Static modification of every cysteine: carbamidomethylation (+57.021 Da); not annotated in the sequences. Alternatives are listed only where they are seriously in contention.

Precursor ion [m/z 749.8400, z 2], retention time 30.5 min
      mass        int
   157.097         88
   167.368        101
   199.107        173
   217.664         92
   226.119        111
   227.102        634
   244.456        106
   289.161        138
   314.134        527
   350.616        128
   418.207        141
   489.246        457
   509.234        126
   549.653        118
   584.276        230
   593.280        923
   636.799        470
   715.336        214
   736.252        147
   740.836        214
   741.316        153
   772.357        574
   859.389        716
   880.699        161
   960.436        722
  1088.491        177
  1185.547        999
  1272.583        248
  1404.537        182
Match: PESPQTSGPEAENR, probability 99%
Elemental formula: C60H95N19O26
Explained intensity: 85%
Source protein: CapZ-interacting protein (RCSD1, Q6JBY9)
Position in protein: 282-295
Fragment ions: {"289.16": "y2", "418.21": "y3", "489.25": "y4", "715.34": "y6", "772.36": "y7", "859.39": "y8", "960.44": "y9", "1088.49": "y10", "1185.55": "y11", "593.28": "y11 2+", "1272.58": "y12", "636.80": "y12 2+", "227.10": "b2", "314.13": "b3", "584.28": "y11-H2O 2+", "199.11": "a2", "740.84": "precursor-H2O 2+", "226.12": "PQ internal"}

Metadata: This one is from Homo sapiens. MS/MS fragmentation: HCD.